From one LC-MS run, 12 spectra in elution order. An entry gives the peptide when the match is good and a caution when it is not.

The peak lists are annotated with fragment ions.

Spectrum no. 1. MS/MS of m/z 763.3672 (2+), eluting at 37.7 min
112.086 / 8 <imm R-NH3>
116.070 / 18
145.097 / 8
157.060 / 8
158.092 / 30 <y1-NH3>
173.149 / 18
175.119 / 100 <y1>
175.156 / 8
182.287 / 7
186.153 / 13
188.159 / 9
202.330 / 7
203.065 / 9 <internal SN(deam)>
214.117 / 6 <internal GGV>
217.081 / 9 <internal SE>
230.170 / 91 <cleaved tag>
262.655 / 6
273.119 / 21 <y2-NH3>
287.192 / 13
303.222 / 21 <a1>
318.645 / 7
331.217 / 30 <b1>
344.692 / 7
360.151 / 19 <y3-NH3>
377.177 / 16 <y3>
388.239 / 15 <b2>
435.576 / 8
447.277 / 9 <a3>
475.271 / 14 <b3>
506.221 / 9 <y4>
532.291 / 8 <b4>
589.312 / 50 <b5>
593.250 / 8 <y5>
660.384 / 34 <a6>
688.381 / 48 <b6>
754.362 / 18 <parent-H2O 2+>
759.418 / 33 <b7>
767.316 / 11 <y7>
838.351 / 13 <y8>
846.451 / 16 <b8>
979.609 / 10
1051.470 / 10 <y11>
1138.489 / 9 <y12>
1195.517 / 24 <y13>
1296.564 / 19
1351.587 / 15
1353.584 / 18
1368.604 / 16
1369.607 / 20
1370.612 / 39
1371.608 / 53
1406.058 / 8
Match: (tmt)-TGSGGVASSSESN(deam)R (secure)
Protein match: Splicing factor 3A subunit 2 (SF3A2, Q15428); Stretches of unproven order: S12-N13

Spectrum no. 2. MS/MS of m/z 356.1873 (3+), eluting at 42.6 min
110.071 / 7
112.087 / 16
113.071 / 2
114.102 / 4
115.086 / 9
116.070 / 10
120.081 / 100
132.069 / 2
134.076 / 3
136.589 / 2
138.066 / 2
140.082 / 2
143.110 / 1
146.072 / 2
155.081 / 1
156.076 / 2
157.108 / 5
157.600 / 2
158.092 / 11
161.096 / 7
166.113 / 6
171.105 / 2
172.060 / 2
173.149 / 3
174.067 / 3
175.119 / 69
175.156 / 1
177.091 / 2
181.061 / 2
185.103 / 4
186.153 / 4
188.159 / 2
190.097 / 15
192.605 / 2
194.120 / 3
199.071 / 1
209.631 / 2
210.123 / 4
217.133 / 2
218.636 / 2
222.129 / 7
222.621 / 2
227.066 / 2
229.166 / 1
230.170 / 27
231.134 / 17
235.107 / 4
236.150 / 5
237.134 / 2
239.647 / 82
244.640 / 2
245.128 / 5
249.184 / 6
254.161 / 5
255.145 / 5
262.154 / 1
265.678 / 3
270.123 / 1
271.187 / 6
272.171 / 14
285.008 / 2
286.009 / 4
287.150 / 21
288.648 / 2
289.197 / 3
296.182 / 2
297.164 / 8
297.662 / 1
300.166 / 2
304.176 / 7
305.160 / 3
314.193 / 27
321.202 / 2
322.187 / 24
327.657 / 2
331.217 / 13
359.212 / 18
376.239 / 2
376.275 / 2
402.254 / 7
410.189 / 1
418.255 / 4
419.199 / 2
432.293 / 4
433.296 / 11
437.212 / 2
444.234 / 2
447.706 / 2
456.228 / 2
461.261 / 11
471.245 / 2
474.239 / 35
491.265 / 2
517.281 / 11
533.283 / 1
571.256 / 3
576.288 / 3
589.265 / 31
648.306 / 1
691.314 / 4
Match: unknown

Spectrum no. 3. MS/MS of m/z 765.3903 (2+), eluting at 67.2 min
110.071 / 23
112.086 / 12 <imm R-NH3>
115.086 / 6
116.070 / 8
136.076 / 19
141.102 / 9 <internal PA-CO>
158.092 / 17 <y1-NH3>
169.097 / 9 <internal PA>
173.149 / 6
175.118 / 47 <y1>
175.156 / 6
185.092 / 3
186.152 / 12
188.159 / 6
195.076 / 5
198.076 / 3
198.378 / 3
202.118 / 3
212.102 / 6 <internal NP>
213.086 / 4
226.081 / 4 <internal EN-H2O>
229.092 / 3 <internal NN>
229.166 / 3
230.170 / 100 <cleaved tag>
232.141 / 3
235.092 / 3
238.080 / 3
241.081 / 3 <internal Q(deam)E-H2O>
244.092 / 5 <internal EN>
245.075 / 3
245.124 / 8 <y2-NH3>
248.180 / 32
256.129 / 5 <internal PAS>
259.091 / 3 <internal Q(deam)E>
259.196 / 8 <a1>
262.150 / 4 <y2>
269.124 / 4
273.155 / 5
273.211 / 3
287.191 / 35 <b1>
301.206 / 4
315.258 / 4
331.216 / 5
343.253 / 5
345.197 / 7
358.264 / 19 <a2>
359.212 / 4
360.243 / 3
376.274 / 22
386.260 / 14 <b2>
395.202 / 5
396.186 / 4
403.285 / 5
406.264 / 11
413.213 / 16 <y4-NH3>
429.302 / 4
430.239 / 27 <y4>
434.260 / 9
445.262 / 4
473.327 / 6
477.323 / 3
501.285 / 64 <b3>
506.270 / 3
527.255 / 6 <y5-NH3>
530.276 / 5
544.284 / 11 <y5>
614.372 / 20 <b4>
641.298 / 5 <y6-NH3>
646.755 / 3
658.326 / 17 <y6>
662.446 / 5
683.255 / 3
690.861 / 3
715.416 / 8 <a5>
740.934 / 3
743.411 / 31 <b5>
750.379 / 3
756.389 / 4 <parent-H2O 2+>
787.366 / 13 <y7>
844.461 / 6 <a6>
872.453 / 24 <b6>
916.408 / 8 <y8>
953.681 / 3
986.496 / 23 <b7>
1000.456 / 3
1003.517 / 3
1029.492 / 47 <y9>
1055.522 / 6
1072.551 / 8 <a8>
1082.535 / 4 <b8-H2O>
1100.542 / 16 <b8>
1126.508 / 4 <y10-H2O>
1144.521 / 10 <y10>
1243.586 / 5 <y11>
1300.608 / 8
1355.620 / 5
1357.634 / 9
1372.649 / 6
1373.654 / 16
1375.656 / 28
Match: (tmt)-GVDLQ(deam)ENNPASR (secure)
Protein match: Ras-related protein Rab-5C (RAB5C, P51148); Stretches of unproven order: P9-A10

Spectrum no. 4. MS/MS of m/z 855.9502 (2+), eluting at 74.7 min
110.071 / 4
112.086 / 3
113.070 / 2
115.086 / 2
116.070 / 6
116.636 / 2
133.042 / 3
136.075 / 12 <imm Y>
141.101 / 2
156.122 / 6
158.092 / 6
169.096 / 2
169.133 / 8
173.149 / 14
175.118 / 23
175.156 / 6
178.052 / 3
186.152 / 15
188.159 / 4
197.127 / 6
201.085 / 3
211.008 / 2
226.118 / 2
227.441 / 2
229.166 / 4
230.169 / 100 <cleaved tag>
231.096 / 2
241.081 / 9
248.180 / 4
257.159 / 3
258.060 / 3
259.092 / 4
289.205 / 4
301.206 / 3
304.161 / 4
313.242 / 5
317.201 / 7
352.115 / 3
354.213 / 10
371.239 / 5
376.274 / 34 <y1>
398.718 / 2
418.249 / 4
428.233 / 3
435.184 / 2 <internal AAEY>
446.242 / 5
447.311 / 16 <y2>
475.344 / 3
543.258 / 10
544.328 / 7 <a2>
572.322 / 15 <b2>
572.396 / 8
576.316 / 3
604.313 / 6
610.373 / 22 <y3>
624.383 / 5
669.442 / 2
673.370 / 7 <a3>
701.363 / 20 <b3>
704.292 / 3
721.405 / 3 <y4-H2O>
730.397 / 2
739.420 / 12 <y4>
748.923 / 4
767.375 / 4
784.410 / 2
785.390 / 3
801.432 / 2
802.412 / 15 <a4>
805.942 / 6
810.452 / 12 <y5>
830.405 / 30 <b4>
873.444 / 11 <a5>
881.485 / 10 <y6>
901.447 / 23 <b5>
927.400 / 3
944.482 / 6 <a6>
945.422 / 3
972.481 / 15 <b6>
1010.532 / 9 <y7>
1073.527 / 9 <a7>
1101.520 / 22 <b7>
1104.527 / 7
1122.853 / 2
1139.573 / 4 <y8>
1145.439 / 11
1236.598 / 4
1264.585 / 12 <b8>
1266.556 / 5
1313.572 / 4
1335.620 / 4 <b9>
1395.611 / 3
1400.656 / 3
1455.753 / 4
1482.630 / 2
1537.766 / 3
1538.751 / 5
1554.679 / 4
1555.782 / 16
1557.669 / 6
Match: (tmt)-NK(succ)EEAAEYAK(tmt) (probable)
Protein match: Small ribosomal subunit protein eS6 (RPS6, P62753); Stretches of unproven order: N1-K2

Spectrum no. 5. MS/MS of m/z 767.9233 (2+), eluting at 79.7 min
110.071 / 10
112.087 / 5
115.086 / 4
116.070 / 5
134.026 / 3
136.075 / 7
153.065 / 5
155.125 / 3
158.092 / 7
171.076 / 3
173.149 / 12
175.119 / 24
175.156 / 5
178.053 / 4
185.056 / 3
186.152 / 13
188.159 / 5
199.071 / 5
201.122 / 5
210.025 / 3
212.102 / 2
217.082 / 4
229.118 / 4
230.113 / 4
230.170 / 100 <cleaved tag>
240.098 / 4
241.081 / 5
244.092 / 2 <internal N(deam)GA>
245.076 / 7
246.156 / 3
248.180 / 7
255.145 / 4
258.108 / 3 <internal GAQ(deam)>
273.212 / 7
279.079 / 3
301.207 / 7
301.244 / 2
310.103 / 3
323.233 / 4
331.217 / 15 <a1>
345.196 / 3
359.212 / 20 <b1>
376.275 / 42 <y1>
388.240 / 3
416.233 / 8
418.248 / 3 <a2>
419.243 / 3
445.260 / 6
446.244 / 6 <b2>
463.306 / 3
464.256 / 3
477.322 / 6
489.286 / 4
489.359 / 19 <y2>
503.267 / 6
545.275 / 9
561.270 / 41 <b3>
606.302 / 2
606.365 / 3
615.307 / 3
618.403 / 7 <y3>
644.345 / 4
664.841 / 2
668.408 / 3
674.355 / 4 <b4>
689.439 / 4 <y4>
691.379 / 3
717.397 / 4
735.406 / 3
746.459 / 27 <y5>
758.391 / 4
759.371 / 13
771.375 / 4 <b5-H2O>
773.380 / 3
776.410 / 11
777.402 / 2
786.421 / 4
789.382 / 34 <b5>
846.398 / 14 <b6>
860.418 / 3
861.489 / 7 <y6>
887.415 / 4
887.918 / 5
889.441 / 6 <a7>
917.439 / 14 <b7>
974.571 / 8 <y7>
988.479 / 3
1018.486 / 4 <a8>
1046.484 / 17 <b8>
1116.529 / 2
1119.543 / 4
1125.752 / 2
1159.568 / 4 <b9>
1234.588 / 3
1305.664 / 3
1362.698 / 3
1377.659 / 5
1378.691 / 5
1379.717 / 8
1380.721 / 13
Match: (tmt)-ESDLN(deam)GAQ(deam)IK(tmt) (secure)
Protein match: Lamin-B1 (LMNB1, P20700); Stretches of unproven order: none

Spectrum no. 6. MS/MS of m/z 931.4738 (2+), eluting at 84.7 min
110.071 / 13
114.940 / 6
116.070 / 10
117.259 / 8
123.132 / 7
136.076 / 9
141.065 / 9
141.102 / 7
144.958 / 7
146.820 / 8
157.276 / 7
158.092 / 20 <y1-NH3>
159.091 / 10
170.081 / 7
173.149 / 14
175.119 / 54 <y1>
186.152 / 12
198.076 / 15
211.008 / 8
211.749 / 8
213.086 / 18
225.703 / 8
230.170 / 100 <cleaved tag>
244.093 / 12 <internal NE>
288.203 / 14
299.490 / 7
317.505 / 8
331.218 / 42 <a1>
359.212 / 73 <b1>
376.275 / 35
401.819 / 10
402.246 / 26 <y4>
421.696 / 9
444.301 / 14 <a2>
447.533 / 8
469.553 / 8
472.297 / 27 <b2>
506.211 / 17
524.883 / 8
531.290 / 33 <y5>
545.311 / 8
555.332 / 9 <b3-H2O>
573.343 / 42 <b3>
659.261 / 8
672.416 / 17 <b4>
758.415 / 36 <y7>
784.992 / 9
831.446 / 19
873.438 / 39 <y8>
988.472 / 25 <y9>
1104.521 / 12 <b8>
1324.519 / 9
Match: (tmt)-ELTVSN(deam)N(deam)DINEAGVR (probable)
Protein match: Ribonuclease inhibitor (RNH1, P13489); Stretches of unproven order: S5-N6, I9-N10, A12-V14

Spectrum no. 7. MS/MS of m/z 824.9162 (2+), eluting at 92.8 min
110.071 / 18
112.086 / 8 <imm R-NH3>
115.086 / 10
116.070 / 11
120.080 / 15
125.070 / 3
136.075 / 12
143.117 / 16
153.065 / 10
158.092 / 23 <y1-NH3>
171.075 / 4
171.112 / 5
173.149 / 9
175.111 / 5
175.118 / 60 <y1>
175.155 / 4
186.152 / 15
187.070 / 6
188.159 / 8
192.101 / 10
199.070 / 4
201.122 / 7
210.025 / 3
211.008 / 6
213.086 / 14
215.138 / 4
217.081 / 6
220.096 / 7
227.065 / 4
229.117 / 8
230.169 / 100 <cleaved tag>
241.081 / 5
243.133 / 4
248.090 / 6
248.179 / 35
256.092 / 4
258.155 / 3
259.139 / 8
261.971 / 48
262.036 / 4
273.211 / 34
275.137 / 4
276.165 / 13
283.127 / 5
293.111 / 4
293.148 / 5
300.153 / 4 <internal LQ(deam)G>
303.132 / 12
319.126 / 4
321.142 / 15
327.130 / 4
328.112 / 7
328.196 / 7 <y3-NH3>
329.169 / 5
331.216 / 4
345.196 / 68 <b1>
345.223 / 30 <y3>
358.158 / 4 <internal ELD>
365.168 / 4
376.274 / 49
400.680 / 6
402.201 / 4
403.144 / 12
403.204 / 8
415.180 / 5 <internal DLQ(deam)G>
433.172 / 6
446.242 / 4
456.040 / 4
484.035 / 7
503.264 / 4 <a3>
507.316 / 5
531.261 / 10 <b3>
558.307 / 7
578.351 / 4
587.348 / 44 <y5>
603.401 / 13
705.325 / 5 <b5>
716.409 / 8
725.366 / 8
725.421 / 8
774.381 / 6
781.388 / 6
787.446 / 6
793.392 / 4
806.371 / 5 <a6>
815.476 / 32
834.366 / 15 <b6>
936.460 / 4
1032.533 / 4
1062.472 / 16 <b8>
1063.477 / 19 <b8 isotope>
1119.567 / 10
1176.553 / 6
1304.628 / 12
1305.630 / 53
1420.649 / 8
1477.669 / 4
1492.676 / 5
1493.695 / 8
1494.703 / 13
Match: (tmt)-N(deam)GESSELDLQ(deam)GIR (secure)
Protein match: Protein canopy homolog 2 (CNPY2, Q9Y2B0); Stretches of unproven order: G2-E3, L7-D8, L9-Q10, G11-I12

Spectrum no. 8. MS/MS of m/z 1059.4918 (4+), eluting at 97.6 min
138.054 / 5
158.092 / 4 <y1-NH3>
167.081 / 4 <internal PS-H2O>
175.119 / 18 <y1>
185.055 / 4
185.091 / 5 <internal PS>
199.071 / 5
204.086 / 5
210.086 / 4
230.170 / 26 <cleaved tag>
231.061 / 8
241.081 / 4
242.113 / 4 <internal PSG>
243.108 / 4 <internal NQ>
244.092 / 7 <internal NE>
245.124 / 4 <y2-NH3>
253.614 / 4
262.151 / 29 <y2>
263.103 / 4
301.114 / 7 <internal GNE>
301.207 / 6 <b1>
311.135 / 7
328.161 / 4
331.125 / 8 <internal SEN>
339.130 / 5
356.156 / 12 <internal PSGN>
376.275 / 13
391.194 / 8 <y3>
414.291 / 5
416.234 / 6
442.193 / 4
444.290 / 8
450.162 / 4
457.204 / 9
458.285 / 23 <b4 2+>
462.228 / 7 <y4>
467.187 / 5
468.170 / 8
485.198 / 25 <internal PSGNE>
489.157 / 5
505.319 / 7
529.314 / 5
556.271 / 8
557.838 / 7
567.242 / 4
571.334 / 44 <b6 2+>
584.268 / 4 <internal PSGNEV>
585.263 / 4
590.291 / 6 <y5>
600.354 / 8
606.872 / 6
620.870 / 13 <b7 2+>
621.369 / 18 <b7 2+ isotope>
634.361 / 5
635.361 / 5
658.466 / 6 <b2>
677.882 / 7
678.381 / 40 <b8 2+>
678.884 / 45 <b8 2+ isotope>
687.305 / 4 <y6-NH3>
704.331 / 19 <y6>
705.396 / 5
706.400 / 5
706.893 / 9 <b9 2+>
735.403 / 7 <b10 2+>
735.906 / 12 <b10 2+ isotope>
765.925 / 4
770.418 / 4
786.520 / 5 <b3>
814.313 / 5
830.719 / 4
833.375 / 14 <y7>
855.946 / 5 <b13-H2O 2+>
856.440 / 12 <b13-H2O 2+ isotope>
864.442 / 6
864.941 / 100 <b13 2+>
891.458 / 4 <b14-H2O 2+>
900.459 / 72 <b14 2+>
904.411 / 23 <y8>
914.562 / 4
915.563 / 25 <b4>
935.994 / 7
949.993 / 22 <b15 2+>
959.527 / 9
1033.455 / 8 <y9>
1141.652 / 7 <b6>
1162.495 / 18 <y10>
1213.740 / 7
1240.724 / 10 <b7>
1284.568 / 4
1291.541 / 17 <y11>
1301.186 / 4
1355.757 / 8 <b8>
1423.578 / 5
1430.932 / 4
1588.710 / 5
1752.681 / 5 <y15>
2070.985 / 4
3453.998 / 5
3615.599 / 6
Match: (tmt)-AK(tmt)QEPEVN(deam)GGSGDAVPSGNEVSENMEEEAENQAESR via the M+1 peak (probable)
Protein match: Nuclear autoantigenic sperm protein (NASP, P49321); Stretches of unproven order: P5-E6, S11-D13, P16-V21, S22-M25

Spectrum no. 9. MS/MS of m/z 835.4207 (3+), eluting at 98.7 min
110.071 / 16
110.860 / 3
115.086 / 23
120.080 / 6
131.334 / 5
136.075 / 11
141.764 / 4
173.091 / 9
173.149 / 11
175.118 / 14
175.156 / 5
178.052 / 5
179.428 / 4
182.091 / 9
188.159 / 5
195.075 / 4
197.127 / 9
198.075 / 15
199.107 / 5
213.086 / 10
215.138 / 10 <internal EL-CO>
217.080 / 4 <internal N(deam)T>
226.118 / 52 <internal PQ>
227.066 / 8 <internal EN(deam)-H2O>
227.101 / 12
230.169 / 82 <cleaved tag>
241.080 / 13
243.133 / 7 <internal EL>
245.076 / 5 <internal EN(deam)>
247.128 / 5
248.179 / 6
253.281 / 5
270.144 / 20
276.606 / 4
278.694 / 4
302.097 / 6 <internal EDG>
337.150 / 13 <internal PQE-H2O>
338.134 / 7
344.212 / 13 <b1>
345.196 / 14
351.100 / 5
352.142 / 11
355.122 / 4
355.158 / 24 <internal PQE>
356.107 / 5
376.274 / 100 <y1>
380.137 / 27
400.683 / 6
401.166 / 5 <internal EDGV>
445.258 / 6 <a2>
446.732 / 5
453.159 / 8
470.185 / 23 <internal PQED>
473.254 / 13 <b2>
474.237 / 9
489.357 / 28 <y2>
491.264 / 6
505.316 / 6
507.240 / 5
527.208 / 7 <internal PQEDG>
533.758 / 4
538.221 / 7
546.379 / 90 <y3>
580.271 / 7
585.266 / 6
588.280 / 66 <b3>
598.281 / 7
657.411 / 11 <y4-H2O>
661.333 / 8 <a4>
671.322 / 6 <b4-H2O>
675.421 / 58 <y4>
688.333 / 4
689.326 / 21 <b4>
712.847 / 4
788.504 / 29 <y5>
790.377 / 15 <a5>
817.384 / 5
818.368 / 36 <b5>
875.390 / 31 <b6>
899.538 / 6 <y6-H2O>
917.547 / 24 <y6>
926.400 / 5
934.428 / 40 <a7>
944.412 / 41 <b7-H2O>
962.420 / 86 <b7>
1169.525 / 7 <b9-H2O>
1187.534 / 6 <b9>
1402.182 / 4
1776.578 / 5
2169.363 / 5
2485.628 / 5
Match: (tmt)-NEN(deam)TEGSPQEDGVELEGLK(tmt) (uncertain); (tmt)-N(deam)ENTEGSPQEDGVELEGLK(tmt) (outside chance)
These differ only in where the modification sits.
Protein match: DNA topoisomerase 2-alpha (TOP2A, P11388)

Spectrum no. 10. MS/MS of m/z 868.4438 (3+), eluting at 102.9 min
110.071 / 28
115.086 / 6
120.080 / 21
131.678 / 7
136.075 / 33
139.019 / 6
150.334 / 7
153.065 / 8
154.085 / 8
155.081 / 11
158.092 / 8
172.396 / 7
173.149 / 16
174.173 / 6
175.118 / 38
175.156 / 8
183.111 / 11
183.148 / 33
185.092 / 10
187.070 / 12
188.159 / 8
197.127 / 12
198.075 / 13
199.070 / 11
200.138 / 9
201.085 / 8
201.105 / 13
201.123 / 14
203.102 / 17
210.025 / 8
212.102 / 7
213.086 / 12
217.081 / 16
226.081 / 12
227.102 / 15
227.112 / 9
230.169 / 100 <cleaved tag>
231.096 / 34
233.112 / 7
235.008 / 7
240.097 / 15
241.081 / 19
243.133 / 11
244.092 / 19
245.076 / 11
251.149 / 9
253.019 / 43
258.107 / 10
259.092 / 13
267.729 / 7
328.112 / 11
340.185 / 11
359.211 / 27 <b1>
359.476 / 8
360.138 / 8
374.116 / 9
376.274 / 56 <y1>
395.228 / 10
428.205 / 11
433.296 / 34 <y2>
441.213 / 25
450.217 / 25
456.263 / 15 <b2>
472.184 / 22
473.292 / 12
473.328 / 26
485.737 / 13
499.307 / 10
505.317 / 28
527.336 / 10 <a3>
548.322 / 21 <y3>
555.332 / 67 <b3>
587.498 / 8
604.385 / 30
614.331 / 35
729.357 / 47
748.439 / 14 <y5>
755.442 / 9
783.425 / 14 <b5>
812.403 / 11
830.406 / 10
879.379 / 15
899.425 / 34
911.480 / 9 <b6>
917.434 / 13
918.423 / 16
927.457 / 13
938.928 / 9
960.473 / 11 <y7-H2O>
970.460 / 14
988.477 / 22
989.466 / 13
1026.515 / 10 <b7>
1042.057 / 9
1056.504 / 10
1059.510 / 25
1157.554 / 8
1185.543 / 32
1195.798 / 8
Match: (tmt)-EPVPMQDQEQVLN(deam)DTVDGK(tmt) via the M+2 peak (uncertain); (tmt)-EPVPMQDQEQ(deam)VLNDTVDGK(tmt) via the M+2 peak (outside chance); (tmt)-EPVPMQDQ(deam)EQVLNDTVDGK(tmt) via the M+2 peak (outside chance)
Protein match: Ras GTPase-activating protein 1 (RASA1, P20936)

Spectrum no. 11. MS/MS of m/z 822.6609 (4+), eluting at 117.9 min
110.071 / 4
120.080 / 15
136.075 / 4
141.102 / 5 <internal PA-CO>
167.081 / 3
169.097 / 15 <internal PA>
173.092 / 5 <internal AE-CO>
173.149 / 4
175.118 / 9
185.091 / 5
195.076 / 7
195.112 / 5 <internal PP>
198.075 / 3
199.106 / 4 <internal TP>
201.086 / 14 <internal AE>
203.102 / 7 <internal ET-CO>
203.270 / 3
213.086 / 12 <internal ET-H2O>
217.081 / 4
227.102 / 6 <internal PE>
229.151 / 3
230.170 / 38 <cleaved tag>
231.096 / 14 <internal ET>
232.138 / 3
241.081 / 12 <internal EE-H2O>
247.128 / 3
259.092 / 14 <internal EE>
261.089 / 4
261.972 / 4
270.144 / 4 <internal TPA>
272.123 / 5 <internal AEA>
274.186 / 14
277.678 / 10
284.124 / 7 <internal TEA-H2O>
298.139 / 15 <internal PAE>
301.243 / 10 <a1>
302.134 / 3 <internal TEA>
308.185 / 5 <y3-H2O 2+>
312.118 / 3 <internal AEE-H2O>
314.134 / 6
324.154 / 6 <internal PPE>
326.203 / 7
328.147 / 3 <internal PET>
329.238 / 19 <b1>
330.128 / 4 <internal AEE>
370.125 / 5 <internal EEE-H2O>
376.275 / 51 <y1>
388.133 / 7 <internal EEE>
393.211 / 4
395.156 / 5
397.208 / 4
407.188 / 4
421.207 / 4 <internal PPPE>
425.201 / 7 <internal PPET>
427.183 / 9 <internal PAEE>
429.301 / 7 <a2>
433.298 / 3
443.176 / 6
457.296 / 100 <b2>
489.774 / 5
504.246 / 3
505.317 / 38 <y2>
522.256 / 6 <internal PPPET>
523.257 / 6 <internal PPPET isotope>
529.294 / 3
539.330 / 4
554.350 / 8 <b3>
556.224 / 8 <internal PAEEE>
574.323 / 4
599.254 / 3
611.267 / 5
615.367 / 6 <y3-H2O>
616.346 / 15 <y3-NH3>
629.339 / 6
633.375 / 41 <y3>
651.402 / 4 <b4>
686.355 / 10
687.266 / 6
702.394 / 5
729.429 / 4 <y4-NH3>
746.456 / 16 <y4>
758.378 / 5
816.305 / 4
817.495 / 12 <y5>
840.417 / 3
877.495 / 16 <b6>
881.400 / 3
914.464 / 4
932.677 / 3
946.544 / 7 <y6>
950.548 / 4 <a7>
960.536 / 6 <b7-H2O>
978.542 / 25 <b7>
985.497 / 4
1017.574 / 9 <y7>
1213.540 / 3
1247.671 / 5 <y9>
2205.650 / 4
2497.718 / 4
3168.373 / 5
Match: (tmt)-VQPPPETPAEEEM(ox)ETETEAEALQEK(tmt) via the M+1 peak (probable)
Protein match: Proline-, glutamic acid- and leucine-rich protein 1 (PELP1, Q8IZL8); Stretches of unproven order: P5-E6, P8-E16, T17-E18

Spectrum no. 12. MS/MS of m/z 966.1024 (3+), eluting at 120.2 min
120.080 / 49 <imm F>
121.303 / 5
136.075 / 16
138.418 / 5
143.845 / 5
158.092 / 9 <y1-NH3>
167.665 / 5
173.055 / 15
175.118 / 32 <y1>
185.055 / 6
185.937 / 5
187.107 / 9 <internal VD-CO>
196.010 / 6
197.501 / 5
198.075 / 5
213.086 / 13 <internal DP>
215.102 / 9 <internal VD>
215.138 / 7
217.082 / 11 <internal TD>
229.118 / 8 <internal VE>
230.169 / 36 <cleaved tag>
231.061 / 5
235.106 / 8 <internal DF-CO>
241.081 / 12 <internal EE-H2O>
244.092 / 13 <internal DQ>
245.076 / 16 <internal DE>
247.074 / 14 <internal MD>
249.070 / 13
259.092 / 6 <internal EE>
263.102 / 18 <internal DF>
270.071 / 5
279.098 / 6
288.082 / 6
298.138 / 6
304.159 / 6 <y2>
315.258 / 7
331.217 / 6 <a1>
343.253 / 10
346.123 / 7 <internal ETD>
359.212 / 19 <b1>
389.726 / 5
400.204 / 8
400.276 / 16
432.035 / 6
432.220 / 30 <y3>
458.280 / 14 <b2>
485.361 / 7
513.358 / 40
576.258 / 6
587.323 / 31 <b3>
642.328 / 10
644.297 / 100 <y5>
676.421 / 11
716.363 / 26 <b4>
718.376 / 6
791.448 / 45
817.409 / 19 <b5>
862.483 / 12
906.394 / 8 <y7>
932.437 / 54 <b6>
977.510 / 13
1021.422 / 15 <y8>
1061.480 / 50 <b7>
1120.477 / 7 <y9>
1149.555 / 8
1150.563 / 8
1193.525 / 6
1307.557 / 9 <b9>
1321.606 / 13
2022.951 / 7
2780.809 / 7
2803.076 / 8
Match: (tmt)-EVEETDEMDQVELVDFDPN(deam)QER (probable)
Protein match: DnaJ homolog subfamily A member 1 (DNAJA1, P31689); Stretches of unproven order: M8-D9, Q10-L13, F16-D17, P18-N19

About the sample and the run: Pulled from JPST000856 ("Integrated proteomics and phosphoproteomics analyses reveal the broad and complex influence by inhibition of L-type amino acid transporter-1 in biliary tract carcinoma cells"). The origin of the sample is Homo sapiens. Sample conditions: strain: HuCCT1; material: biliary tract cancer cells; extract: whole proteome. Cleavage enzyme: trypsin. The instrument was Q Exactive.